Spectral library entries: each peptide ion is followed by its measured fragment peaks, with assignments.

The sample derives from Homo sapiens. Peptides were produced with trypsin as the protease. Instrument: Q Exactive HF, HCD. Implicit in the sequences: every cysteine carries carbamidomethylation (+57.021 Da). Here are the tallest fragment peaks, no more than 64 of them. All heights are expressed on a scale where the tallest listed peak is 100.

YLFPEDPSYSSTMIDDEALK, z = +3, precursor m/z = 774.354
- 120.08 Th, 43 = imm. F
- 129.10 Th, 10 = y1-H2O
- 130.06 Th, 15
- 130.09 Th, 7 = y1-NH3
- 133.06 Th, 14
- 136.08 Th, 100 = imm. Y
- 147.11 Th, 13 = y1
- 159.09 Th, 31
- 171.09 Th, 27
- 173.05 Th, 12
- 175.12 Th, 10
- 185.16 Th, 23
- 190.08 Th, 16
- 199.11 Th, 8
- 199.18 Th, 7
- 202.08 Th, 8
- 213.16 Th, 12
- 224.14 Th, 10
- 228.13 Th, 9
- 230.08 Th, 18
- 242.15 Th, 9
- 244.09 Th, 7
- 244.11 Th, 10
- 248.16 Th, 8
- 249.16 Th, 44 = a2
- 252.13 Th, 9
- 256.11 Th, 11
- 260.20 Th, 13 = y2
- 270.18 Th, 8
- 277.15 Th, 45 = b2
- 297.10 Th, 14
- 303.18 Th, 50
- 313.07 Th, 21
- 315.14 Th, 9
- 331.23 Th, 11 = y3
- 342.13 Th, 33 = internal PED
- 343.14 Th, 17
- 369.25 Th, 7
- 371.13 Th, 8
- 400.16 Th, 11
- 424.22 Th, 10 = b3
- 460.27 Th, 12 = y4
- 460.31 Th, 7
- 489.20 Th, 11 = internal FPED
- 517.14 Th, 8
- 532.21 Th, 10
- 544.22 Th, 7
- 575.30 Th, 11 = y5
- 690.33 Th, 27 = y6
- 709.30 Th, 13
- 721.27 Th, 7
- 792.27 Th, 7
- 803.41 Th, 34 = y7
- 828.55 Th, 16
- 905.35 Th, 15
- 931.41 Th, 11 = b8-H2O
- 934.45 Th, 23 = y8
- 949.42 Th, 8 = b8
- 975.62 Th, 17
- 976.47 Th, 7
- 1035.49 Th, 9 = y9
- 1103.67 Th, 8
- 1122.53 Th, 8 = y10
- 1209.56 Th, 9 = y11
Est. probability: 99%